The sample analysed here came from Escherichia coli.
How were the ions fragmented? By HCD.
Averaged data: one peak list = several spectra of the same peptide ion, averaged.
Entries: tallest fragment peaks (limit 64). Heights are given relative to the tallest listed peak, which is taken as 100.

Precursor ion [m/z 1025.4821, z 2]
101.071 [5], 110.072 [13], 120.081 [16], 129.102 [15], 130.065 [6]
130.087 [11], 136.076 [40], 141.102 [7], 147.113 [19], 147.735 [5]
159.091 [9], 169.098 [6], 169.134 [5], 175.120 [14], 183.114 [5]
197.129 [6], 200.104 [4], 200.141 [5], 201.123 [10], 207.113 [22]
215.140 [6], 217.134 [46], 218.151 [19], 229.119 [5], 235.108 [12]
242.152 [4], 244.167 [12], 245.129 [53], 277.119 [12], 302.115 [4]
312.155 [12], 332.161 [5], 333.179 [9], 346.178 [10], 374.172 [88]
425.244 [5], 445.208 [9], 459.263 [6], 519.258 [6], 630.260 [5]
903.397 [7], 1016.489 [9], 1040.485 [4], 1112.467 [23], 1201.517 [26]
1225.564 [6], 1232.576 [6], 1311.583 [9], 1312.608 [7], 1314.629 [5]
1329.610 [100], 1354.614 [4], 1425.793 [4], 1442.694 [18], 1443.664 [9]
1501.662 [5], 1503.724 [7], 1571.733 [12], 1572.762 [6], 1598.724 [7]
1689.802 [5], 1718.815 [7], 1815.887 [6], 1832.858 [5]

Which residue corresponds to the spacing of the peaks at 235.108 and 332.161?
The peaks are 97.053 apart, matching proline (P) with residue mass 97.053.

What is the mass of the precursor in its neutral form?
The calculation (m/z − 1.00728) × 2 returns 2048.950 Da.

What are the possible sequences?
YAPFEIPSEIYAQWDAK + a sodium ion in place of a proton (+21.982 Da) (site open)
Confidence in the match: secure
Alternative assignments: none found

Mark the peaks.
{"101.071": "imm(Q)", "120.081": "imm(F)", "129.102": "y1-H2O", "130.087": "y1-NH3", "136.076": "imm(Y)", "141.102": "internal-AP-CO", "147.113": "y1", "159.091": "imm(W)", "169.098": "internal-AP", "200.104": "internal-AQ", "200.141": "y2-H2O", "201.123": "y2-NH3", "207.113": "a2", "217.134": "internal-PF-CO", "218.151": "y2", "235.108": "b2", "245.129": "internal-PF", "277.119": "internal-FE", "332.161": "b3", "374.172": "internal-PFE", "445.208": "internal-APFE", "903.397": "y7", "1016.489": "y8", "1232.576": "y10", "1311.583": "y11-H2O", "1312.608": "y11-H2O 13C", "1329.610": "y11", "1442.694": "y12", "1571.733": "y13", "1718.815": "y14", "1815.887": "y15"}

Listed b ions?
b2 and b3.

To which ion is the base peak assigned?
Ion: y11. m/z: 1329.610. Corresponds to the last 11 residues (PSEIYAQWDAK), charge 1+.